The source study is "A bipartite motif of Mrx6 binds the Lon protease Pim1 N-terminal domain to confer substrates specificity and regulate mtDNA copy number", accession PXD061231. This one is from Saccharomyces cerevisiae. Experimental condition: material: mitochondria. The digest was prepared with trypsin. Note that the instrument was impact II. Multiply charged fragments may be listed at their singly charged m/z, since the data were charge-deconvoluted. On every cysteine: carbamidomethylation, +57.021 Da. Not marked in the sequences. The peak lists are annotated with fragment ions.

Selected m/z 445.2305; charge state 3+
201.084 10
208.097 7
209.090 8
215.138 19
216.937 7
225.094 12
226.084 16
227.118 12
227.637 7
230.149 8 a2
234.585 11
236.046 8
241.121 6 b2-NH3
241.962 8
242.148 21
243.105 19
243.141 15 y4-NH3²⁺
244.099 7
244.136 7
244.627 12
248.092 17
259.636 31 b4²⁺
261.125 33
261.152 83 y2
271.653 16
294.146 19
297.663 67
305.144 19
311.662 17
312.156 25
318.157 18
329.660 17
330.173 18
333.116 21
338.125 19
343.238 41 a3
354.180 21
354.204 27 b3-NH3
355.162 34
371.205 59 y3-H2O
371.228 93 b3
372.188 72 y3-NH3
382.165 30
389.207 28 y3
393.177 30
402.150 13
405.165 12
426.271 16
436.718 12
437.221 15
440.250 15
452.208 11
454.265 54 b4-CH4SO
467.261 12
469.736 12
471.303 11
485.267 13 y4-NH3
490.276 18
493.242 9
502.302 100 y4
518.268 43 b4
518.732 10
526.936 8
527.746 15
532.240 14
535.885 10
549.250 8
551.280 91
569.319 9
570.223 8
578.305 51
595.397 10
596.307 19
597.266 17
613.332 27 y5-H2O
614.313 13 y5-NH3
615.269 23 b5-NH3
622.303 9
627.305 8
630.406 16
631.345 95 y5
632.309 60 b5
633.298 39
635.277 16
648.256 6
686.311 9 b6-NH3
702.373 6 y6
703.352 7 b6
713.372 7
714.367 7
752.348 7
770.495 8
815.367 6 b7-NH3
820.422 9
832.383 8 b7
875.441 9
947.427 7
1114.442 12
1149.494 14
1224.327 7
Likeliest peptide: KELM[+15.9949]NAELQNK, probability 99%
Mods: oxidation on M4 | Chemical formula: C55H96N16O20S | Precursor mass error: -0.8 ppm | Bonds covered: 7 of 10 | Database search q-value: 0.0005 | Protein's organism: Saccharomyces cerevisiae | Precursor neutral mass: 1332.670 Da | Order not fixed by the main ion series: K1-L3, N10-K11